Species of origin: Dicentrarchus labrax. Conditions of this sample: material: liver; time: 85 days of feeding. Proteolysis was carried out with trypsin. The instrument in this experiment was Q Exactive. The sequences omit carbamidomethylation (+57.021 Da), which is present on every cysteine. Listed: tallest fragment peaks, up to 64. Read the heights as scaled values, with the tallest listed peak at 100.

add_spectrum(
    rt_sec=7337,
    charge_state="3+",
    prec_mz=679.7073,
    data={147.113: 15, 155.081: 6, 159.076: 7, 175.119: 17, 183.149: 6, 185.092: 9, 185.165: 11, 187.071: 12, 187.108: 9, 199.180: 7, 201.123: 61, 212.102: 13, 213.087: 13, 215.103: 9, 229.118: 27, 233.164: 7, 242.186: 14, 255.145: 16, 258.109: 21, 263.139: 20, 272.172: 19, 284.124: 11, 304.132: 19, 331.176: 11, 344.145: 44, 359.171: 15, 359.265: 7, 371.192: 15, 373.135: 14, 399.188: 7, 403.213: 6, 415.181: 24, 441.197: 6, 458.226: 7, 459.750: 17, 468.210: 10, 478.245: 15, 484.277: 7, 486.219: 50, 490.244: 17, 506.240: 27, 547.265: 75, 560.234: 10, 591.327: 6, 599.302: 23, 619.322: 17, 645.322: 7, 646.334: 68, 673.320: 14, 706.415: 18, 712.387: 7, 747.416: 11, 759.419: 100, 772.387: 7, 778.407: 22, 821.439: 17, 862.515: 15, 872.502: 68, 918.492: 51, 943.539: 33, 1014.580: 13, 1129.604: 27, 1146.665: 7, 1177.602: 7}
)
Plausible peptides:
- LKPGGFFIGTTPDAFELVK (0.90)
Modifications: none
Chemical formula: C98H149N21O26
Calculated monoisotopic mass: 2036.0983 Da
Precursor mass error: +0.9 ppm
Cleavages seen: 8 of 18
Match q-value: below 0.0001
Measured neutral mass: 2036.100 Da
Assignments: 147.113: y(1), 242.186: b(2), 359.265: y(3), 459.750: y(8)++, 706.415: y(6), 747.416: b(7), 821.439: y(7), 918.492: y(8), 1177.602: y(11)
Likely interfering peptide: DIDAAILVGSMPR (2+, m/z 679.36): 175.119: y(1), 229.118: b(2), 272.172: y(2), 344.145: b(3), 403.213: y(3), 415.181: b(4), 486.219: b(5), 490.244: y(4), 547.265: y(5), 599.302: b(6), 646.334: y(6), 712.387: b(7), 759.419: y(7), 872.502: y(8), 943.539: y(9), 1014.580: y(10), 1129.604: y(11)